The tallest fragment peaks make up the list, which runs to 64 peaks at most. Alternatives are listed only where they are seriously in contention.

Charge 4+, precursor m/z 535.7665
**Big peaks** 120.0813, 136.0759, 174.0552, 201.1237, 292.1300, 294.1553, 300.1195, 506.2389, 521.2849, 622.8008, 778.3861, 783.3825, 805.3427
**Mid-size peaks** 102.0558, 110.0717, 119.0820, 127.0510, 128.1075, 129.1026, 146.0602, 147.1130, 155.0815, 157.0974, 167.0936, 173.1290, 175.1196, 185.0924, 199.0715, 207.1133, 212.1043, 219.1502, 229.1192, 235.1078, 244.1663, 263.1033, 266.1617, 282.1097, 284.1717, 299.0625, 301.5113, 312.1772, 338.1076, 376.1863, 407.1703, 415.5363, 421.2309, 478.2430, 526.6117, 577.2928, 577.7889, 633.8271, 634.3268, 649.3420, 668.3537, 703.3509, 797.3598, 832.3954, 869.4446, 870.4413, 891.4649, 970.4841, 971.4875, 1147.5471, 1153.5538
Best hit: H[Carbamidomethyl]VINFDLPSDIEEYVHR
Confidence: 0.55
Competing matches: [Carbamidomethyl]-HVINFDLPSDIEEYVHR - 0.15; something else - 0.30
Fragment ions under the best match: immonium F (120.0813) | internal-PSD (300.1195) | b6 (783.3825) | immonium Y (136.0759) | y10^2 (622.8008) | b4 (521.2849) | b2 (294.1553) | immonium H (110.0717) | y6 (832.3954) | a2 (266.1617) | y1 (175.1196) | internal-PSD-H2O (282.1097) | y5 (703.3509) | immonium E (102.0558) | y9 (1147.5471) | y2 (312.1772) | a1 (167.0936) | b5 (668.3537) | y10^3 (415.5363) | internal-FDL (376.1863)

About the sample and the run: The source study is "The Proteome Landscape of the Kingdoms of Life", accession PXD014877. Sample conditions: organism: Gallus gallus; fraction: high-pH fraction 7. The digest was prepared with trypsin. Mass spectrometer Q Exactive, fragmentation HCD.